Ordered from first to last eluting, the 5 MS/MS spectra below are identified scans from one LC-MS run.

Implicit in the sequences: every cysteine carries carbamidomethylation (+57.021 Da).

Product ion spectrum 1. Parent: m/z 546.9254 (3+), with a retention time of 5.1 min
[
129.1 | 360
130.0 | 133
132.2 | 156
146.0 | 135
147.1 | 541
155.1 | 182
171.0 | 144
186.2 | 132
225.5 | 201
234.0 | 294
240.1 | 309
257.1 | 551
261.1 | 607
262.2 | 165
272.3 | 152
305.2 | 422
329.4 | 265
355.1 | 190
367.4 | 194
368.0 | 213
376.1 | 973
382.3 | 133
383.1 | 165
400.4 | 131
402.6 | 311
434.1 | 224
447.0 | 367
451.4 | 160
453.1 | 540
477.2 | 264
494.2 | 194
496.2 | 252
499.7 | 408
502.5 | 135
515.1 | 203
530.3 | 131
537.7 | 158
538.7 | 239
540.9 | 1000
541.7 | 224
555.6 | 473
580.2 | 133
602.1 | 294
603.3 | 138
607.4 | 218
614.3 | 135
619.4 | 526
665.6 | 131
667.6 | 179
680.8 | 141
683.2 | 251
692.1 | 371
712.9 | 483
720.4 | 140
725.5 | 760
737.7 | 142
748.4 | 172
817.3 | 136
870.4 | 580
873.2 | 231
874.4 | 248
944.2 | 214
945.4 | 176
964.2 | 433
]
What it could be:
1. QQQQQQQQHSENK: 99%
Calculated mass: 1637.7506 Da | Explained intensity: 36% | Protein: ATP-dependent RNA helicase DHX29 (DHX29, Q7Z478) | Protein positions: 501-513
Annotation: 147.1: y1 +K; 261.1: y2 +N; 477.2: y4 +SE; 614.3: y5 +H; 870.4: y7 +QQ; 499.7: y8(2+) +Q; 692.1: y11(2+) +QQQ; 257.1: b2 +QQ; 129.1: y1-H2O; 240.1: b2-NH3; 496.2: b4-NH3; 680.8: b11-H2O(2+); 376.1: b6-H2O(2+) or y9(3+); 540.9: p-H2O(3+)

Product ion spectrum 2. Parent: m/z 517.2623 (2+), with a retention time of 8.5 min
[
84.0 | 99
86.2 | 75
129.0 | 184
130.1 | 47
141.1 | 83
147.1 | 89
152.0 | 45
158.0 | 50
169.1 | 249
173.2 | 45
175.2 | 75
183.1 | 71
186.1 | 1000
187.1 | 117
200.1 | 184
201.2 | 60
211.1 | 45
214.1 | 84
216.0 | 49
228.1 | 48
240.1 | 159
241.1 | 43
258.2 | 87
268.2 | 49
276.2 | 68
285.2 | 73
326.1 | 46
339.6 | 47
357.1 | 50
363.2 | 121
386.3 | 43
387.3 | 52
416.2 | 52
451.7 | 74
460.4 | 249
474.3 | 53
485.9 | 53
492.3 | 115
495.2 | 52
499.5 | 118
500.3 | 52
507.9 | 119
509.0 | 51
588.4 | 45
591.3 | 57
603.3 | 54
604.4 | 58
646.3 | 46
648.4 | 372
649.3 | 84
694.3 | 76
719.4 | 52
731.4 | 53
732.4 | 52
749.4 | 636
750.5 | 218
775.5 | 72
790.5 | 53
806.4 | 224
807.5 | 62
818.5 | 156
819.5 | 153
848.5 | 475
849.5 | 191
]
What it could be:
1. GQVTGVETDK: 99%
Calculated mass: 1032.5088 Da | Explained intensity: 51% | Protein: Pyruvate dehydrogenase phosphatase regulatory subunit, mitochondrial (PDPR, Q8NCN5) | Protein positions: 220-229
Annotation: 147.1: y1 +K; 363.2: y3 +TD; 492.3: y4 +E; 591.3: y5 +V; 648.4: y6 +G; 749.4: y7 +T; 848.5: y8 +V; 186.1: b2 +GQ; 285.2: b3 +V; 386.3: b4 +T; 474.3: y4-H2O; 731.4: y7-H2O; 169.1: b2-NH3; 268.2: b3-NH3; 158.0: a2; 649.3: y6 M+1; 750.5: y7 M+1; 849.5: y8 M+1

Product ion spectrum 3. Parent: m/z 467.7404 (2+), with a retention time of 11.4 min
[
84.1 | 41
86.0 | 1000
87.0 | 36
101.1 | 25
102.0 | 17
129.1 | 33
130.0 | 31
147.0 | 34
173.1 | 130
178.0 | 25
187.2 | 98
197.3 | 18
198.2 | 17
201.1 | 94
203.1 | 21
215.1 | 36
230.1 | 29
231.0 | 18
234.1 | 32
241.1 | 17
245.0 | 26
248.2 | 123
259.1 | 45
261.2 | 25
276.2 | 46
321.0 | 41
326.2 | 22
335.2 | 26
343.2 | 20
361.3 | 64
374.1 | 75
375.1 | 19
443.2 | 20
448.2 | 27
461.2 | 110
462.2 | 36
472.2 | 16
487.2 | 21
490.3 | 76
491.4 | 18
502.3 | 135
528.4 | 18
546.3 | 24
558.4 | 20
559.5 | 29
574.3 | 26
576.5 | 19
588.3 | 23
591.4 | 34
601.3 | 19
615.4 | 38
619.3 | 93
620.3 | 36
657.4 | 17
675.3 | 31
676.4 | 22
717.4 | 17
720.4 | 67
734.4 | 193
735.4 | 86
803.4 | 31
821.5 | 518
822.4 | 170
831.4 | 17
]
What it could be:
1. ISDEEITK: 99%
Calculated mass: 933.4655 Da | Explained intensity: 41% | Protein: Solute carrier family 12 member 3 (SLC12A3, P55017) | Protein positions: 941-948
Annotation: 147.0: y1 +K; 248.2: y2 +T; 361.3: y3 +I; 490.3: y4 +E; 619.3: y5 +E; 734.4: y6 +D; 821.5: y7 +S; 201.1: b2 +IS; 574.3: b5 +DEE; 129.1: y1-H2O; 230.1: y2-H2O; 803.4: y7-H2O; 173.1: a2; 546.3: a5; 491.4: y4 M+1; 620.3: y5 M+1; 735.4: y6 M+1; 822.4: y7 M+1

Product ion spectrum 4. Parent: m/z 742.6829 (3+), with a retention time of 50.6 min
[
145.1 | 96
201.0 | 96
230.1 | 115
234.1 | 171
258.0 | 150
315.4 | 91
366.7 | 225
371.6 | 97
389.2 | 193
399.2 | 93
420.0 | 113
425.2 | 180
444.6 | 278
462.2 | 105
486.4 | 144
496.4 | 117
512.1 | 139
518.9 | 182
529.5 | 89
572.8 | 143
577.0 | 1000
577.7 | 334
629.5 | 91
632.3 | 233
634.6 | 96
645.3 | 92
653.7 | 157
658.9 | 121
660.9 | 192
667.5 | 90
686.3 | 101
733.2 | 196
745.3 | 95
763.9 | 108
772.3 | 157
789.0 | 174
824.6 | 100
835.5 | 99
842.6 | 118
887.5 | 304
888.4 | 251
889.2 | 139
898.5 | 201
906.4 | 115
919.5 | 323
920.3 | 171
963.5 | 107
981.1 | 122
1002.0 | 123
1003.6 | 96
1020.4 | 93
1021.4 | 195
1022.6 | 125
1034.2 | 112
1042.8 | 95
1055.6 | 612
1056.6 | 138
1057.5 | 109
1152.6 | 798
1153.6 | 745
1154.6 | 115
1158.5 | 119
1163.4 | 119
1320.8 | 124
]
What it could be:
1. EAASSSSGTQPAPPAPASPWDSK: 90%
Calculated mass: 2225.0237 Da | Explained intensity: 34% | Protein: Splicing factor, arginine/serine-rich 19 (SCAF1, Q9H7N4) | Protein positions: 531-553
Annotation: 234.1: y2 +SK; 632.3: y5 +PWD; 887.5: y8 +PAS; 1055.6: y10 +PA; 1152.6: y11 +P; 577.0: y11(2+); 1320.8: y13 +PA; 660.9: y13(2+); 201.0: b2 +EA; 906.4: b10; 1003.6: b11 +P; 789.0: b18-H2O(2+); 1056.6: y10 M+1

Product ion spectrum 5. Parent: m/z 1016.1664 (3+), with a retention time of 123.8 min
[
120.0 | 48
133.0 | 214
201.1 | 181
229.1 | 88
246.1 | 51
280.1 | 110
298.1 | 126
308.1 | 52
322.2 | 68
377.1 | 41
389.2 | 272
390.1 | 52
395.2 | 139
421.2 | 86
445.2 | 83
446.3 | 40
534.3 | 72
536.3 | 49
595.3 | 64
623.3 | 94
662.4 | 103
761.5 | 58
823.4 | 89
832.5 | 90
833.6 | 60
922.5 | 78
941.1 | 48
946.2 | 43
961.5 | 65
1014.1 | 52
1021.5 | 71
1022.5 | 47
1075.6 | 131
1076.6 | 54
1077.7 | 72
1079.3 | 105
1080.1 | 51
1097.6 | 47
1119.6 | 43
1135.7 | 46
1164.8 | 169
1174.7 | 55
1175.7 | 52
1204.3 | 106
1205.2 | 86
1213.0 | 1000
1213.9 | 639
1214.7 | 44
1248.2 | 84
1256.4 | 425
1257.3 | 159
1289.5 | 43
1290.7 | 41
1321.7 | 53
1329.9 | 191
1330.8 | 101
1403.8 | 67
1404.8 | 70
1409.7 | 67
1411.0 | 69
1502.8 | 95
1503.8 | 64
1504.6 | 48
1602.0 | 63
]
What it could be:
1. DLCFSPGLMEASHVVNDVNEAVQLVFR: 99%
Calculated mass: 3045.4688 Da | Explained intensity: 58% | Protein: Haloacid dehalogenase-like hydrolase domain-containing 5 (HDHD5, Q9BXW7) | Protein positions: 390-416
Annotation: 322.2: y2 +FR; 421.2: y3 +V; 534.3: y4 +L; 662.4: y5 +Q; 761.5: y6 +V; 832.5: y7 +A; 961.5: y8 +E; 1075.6: y9 +N; 1174.7: y10 +V; 1403.8: y12 +ND; 1502.8: y13 +V; 1602.0: y14 +V; 1079.3: y19(2+); 1135.7: y20(2+) +L; 1213.0: y22(2+) +PG; 1256.4: y23(2+) +S; 1329.9: y24(2+) +F; 1409.7: y25(2+) +C; 229.1: b2 +DL; 389.2: b3 +C; 536.3: b4 +F; 623.3: b5 +S; 1021.5: b9; 1248.2: b23-H2O(2+); 201.1: a2; 595.3: a5; 120.0: immonium F; 390.1: b3 M+1; 833.6: y7 M+1; 1022.5: b9 M+1; 1076.6: y9 M+1; 1404.8: y12 M+1; 1503.8: y13 M+1

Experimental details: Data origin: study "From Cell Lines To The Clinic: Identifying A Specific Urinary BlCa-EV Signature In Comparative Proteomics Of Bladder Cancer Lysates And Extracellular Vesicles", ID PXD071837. The biological material was derived from Homo sapiens. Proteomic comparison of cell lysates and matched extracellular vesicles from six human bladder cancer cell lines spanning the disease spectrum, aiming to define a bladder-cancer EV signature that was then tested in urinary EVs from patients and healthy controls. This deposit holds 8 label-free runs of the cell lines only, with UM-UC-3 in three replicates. Enzymatic digestion was performed using trypsin. Instrument used: Orbitrap Eclipse. Fragmentation used: HCD. Fragment masses are of low resolution, good to about 0.5 m/z.